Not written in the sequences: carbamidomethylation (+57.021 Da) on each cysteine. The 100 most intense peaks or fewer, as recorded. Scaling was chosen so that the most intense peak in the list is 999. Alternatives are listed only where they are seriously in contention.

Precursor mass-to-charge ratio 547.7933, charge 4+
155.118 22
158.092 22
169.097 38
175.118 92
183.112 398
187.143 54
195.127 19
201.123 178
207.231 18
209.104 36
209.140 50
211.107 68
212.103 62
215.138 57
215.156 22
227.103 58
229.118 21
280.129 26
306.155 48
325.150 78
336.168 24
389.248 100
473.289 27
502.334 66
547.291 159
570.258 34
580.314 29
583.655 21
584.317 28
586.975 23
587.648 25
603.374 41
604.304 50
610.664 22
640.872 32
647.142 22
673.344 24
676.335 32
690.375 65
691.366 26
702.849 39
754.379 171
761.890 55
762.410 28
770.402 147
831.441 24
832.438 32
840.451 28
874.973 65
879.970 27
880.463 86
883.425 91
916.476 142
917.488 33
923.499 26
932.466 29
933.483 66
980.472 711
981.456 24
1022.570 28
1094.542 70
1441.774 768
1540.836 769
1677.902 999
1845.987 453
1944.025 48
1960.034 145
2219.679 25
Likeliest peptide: EVNPAHVYTRPGTYTITLR - 0.99
Precursor error: +0.2 ppm; Explained intensity: 58%; Cleavages seen: 10 of 18; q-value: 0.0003; Protein match: Gliding motility-associated C-terminal domain-containing protein (SAMN05444388_102306, A0A1M5IYK5); Position in protein: 385-403; Taxon: Flavobacterium johnsoniae; Precursor neutral mass: 2187.144 Da
Marked peaks: 175.118 (y1), 389.248 (y3), 195.127 (y3++), 502.334 (y4), 603.374 (y5), 1441.774 (y12), 1540.836 (y13), 1677.902 (y14), 874.973 (y15++), 583.655 (y15+++), 1845.987 (y16), 923.499 (y16++), 1960.034 (y17), 229.118 (b2), 158.092 (y1-NH3), 762.410 (y13-NH3++), 211.107 (b2-H2O), 325.150 (b3-H2O), 702.849 (b13-H2O++), 201.123 (a2), 169.097 (internal PA), 187.143 (internal TI-CO), 209.104 (internal AH), 212.103 (internal NP), 215.138 (internal TI), 306.155 (internal PAH)

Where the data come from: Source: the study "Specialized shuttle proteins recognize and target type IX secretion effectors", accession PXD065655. The specimen is from Flavobacterium johnsoniae. Sample conditions: strain: CJ1827 (streptomycin-resistant derivative of ATCC 17061); material: cell lysate; medium: Casitone Yeast Extract (CYE); extract: anti-GFP co-immunoprecipitation after DSSO cross-linking. The proteins had been digested by trypsin. Instrument for these spectra: Q Exactive Plus. Fragment peaks have been charge-reduced to 1+ wherever their charge could be determined.